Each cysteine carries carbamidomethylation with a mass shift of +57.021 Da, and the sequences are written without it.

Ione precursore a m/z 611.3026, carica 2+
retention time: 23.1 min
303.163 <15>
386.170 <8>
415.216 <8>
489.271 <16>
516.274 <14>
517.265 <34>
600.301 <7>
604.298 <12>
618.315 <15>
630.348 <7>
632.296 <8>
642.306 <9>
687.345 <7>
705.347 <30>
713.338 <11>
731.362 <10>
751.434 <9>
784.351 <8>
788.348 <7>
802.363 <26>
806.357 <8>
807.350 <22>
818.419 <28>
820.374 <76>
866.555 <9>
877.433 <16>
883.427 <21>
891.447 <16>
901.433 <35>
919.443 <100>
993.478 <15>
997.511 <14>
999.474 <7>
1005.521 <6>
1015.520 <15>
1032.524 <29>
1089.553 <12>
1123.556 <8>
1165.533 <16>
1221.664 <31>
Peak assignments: {"919.44": "b9", "820.37": "b8", "901.43": "b9-H2O", "517.27": "b5", "705.35": "b7", "1032.52": "b10", "802.36": "b8-H2O", "489.27": "a5", "891.45": "a9", "618.32": "b6", "1015.52": "y10-H2O", "1089.55": "b11", "604.30": "y6", "386.17": "b4-H2O", "600.30": "b6-H2O"}
Best hit: TSSQITSDVIGN
Match confidence: high, 99%
Mods: none
Molecular formula: C49H84N14O22
Theoretical neutral mass: 1220.5885 Da
Error: +1.8 ppm
Intensity explained: 58%
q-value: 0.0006
Peptide ends: one end was not made by the enzyme
Order taken from the database: T1-I5

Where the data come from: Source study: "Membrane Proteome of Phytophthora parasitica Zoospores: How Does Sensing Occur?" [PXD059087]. Sample species: Phytophthora nicotianae. Sample details: material: zoospore flagella membrane fraction; time: zoospore stage; medium: V8 liquid medium, then 2% water agar for 7 days, zoospores released in water; extract: membrane-enriched (Mem-PER), SDS-PAGE gel band in-gel tryptic digest. Proteins were cut into peptides with trypsin. Measured on timsTOF Pro.